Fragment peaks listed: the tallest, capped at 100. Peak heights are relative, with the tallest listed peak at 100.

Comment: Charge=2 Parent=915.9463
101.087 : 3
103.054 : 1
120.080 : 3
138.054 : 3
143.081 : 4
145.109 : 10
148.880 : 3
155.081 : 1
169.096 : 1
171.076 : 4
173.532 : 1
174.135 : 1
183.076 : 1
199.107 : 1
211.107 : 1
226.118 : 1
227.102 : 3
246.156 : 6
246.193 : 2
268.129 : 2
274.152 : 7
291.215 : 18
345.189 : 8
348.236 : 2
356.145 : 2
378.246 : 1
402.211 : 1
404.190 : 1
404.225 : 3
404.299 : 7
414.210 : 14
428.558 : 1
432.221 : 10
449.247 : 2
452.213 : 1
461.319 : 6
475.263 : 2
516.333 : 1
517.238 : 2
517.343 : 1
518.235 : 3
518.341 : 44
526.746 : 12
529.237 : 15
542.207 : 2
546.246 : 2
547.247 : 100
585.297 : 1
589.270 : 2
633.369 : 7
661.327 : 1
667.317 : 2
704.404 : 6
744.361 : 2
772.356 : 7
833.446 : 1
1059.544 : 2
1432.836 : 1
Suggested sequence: (+144.10)-EASDPQPEEADGGLK(+144.10)
Confidence: 99%
Modified residues: an iTRAQ 4-plex tag on the N-terminus and an iTRAQ 4-plex tag on K15
Chemical formula: C71[13C]6H123N19[15N]2O30
Calculated monoisotopic mass: 1829.8887 Da
Mass error: -5.8 ppm
Bond coverage: 12 of 14
Protein's organism: Homo sapiens
Observed mass: 1829.878 Da
Residues the ladder does not order: P5-Q6, P7-E8
Matched peaks:
145.109 tag ion
199.107 internal PE-28
226.118 internal PQ
227.102 internal PE
246.156 a1
274.152 b1
291.215 y1
345.189 b2
356.145 internal PEE
404.225 a3
404.299 y2
414.210 b3-18
432.221 b3
452.213 internal PQPE
461.319 y3
518.341 y4
529.237 b4-18
542.207 internal PEEAD
547.247 b4
585.297 y10-18^2
633.369 y5
704.404 y6
744.361 a6
772.356 b6
833.446 y7
1059.544 y9

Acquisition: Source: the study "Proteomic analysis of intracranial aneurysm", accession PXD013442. Species of origin: Homo sapiens. Experimental condition: material: brain vessel tissue; groups in itraq mix: control and three intracranial aneurysm subgroups (pooled). Proteolysis was carried out with trypsin. The measurements used LTQ Orbitrap as the mass spectrometer and HCD for fragmentation.